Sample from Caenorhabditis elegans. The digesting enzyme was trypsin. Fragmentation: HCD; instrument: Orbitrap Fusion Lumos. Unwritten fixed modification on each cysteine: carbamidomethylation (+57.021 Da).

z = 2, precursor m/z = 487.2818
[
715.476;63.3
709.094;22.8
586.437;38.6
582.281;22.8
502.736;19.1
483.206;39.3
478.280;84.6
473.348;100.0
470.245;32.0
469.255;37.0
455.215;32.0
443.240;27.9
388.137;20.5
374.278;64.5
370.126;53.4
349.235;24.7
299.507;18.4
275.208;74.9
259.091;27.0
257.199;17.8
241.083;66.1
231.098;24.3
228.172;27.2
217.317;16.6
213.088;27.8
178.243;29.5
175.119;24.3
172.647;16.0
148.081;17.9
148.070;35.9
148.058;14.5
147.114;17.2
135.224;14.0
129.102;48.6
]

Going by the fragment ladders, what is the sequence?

The precursor, m/z 487.2818 with charge state 2+, has neutral mass 972.549 Da.

y ladder, starting at 19.018 for water plus a proton, read from the C-terminus:
y1 147.114: +128.096 = K
y2 275.208: +128.094 = K
y3 374.278: +99.070 = V
y4 473.348: +99.070 = V
y5 586.437: +113.089 = L/I
y6 715.476: +129.039 = E
From the end of the y ladder to the whole peptide (MH+): 258.08 = maybe E + E

Reading the b ions from the N-terminus, with a proton (1.007) as the start:
b2 259.091: +258.084 = maybe E + E
b3 388.137: +129.046 = E

From these steps alone: <258.084>ELVVKK. Read L as L or I.

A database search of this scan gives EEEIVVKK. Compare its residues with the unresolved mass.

The gap of 258.084 is EE, calculated 258.085.
Peptide mass: 972.549 Da (calculated).

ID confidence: near certain
Interpreted peaks: y1 = 147.114, y2 = 275.208, y3 = 374.278, y4 = 473.348, y5 = 586.437, y6 = 715.476, b2 = 259.091, b3 = 388.137, y1-18 = 129.102, y2-18 = 257.199, y6-18^2 = 349.235, b2-18 = 241.083, b3-18 = 370.126, b5-18 = 582.281, a2 = 231.098, precursor-18^2 = 478.280, internal-VK = 228.172